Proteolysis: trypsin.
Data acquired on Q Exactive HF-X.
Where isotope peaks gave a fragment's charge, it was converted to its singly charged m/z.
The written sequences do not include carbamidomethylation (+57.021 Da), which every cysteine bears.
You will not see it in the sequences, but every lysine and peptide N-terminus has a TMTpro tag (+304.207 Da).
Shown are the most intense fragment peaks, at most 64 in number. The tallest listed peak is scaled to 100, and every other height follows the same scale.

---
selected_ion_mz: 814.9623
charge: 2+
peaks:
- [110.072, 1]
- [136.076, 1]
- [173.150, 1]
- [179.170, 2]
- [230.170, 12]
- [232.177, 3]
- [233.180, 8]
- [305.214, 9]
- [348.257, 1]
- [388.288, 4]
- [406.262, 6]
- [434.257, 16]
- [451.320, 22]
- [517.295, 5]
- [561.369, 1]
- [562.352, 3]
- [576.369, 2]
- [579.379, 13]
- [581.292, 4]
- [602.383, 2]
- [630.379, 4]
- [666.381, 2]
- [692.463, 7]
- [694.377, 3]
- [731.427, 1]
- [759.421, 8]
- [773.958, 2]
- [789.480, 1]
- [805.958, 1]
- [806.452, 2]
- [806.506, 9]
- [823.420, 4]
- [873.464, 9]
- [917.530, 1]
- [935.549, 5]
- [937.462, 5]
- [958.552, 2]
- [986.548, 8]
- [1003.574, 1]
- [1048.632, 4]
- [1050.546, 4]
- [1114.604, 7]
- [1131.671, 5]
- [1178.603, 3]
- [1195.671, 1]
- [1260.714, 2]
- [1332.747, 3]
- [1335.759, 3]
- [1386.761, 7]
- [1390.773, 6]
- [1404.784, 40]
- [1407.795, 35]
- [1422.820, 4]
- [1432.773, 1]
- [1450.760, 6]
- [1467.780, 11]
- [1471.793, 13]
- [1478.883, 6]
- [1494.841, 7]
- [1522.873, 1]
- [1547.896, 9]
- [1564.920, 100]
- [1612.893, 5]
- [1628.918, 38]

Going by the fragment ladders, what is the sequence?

Neutral mass 1627.910 Da (precursor m/z 814.9623, 2+).

y ladder as read from the C-terminus, with water plus a proton (19.018) as the base:
y1 451.320: +432.302 = K(+304.21)
y2 579.379: +128.059 = Q
y3 692.463: +113.084 = L/I
y4 806.506: +114.043 = N
y5 935.549: +129.043 = E
y6 1048.632: +113.083 = L/I
y7 1195.671: +147.039 = M(+15.99)
Mass difference, last y ion to MH+: 433.25 = E with the terminal +304.21

From a start of one proton (1.007), the b ions read from the N-terminal end:
b1 434.257: +433.250 = E with the terminal +304.21
b2 581.292: +147.035 = M(+15.99)
b3 694.377: +113.085 = L/I
b4 823.420: +129.043 = E
b5 937.462: +114.042 = N
b6 1050.546: +113.084 = L/I
b7 1178.603: +128.057 = Q
From: last b ion; to: whole peptide (MH+ - H2O); difference: 432.30 = K(+304.21)

Matched peptide: EM[Oxidation]LENLQK. Calculated mass: 1627.910 Da. Caveat: nothing in these steps tells L from I.

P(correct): 99%
Ions assigned: y1 451.320, y2 579.379, y3 692.463, y4 806.506, y5 935.549, y6 1048.632, y7 1195.671, b1 434.257, b2 581.292, b3 694.377, b4 823.420, b5 937.462, b6 1050.546, b7 1178.603, y2-H2O 561.369, y2-NH3 562.352, y4-NH3 789.480, y5-H2O 917.530, y7-CH4SO 1131.671, b2-CH4SO 517.295, b3-CH4SO 630.379, b4-CH4SO 759.421, b5-CH4SO 873.464, b6-CH4SO 986.548, b7-CH4SO 1114.604, a1 406.262, a3 666.381, parent-H2O 2+ 805.958, parent-NH3 2+ 806.452, parent 1628.918, intact tag 305.214